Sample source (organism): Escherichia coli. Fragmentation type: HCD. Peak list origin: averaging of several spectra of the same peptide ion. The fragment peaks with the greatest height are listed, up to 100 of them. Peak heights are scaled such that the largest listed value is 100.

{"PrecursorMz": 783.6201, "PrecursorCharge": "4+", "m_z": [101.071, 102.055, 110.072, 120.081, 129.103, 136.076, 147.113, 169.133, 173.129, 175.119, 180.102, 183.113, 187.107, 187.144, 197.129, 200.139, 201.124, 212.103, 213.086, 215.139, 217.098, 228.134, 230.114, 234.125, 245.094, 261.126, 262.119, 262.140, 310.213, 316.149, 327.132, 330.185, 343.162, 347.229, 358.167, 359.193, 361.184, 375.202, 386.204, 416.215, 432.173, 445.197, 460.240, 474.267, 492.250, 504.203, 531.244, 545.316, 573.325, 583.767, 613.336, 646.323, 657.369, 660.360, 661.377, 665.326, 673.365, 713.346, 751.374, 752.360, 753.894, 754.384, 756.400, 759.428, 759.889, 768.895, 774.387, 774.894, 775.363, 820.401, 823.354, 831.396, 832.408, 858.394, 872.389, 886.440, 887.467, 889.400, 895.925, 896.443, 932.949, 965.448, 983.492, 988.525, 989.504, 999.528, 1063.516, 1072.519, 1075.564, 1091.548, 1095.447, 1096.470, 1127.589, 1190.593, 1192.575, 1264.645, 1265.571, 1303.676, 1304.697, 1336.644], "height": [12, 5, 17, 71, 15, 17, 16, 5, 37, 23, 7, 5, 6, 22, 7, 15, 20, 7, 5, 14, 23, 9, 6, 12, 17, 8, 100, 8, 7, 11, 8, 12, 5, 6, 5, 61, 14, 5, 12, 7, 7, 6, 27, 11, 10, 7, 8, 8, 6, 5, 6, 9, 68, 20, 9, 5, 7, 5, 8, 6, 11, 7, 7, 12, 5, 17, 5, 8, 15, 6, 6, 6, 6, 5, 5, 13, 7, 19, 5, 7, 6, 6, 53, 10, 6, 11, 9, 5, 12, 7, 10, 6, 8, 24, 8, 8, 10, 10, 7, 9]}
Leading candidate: KQEPYENVTLDVEEQHQ(+0.98)GSVM(+15.99)QALGER
Match confidence: 90%
Modified residues: deamidation on Q17 and oxidation on M21
Molecular formula: C131H207N37O50S
Theoretical neutral mass: 3130.4513 Da
Matched intensity: 28%
Backbone bonds with an ion: 17 of 26
Species: Escherichia coli
Residues the ladder does not order: K1-E3, P4-Y5, T9-L10, D11-V12, E13-Q15, G18-S19, G25-E26
Fragment assignments: imm(Q) (101.07); imm(E) (102.06); imm(H) (110.07); b2-H2O²⁺ (120.08); imm(Y) (136.08); y1 (175.12); y3-H2O (343.16); internal-VEE (358.17); y3 (361.18); b3 (386.20); b7²⁺ (445.20); y8²⁺ (460.24); y4 (474.27); internal-PYEN (504.20); y5 (545.32); b5 (646.32); y12²⁺ (665.33); y6 (673.37); y7-CH4SO (756.40); b6 (775.36); y7 (820.40); y15²⁺ (858.39); b7-NH3 (872.39); b7 (889.40); y17²⁺ (965.45); y9-NH3 (989.50); y10-CH4SO (999.53); y10 (1063.52); y19²⁺ (1072.52); y11 (1192.58)